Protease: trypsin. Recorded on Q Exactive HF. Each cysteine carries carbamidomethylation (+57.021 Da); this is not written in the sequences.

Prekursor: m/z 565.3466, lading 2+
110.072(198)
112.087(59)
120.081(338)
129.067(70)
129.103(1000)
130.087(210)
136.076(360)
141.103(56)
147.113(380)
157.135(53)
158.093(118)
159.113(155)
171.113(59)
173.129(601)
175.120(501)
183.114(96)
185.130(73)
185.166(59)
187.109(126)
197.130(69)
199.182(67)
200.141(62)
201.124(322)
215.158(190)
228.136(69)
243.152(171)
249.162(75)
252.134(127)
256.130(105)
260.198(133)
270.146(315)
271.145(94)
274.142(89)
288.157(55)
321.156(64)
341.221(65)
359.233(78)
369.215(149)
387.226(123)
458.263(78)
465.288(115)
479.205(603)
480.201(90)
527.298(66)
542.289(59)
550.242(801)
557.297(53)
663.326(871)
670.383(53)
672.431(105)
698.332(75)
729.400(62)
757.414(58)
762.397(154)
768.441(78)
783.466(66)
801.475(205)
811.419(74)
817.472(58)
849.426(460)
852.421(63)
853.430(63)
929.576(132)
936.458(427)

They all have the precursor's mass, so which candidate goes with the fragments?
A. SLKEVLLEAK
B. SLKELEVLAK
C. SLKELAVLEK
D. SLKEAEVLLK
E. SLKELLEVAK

It is D, SLKEAEVLLK. How many b and y ions match? 7 for A, 7 for B, 7 for C, 9 for D and 7 for E.

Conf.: 0.99
Fragment matches:
y1-18	129.103
y1-17	130.087
y1	147.113
a2	173.129
b2-18	183.114
b2	201.124
y2	260.198
b4	458.263
y8^2+	465.288
y6	672.431
b7	757.414
y7-18	783.466
y7	801.475
y8	929.576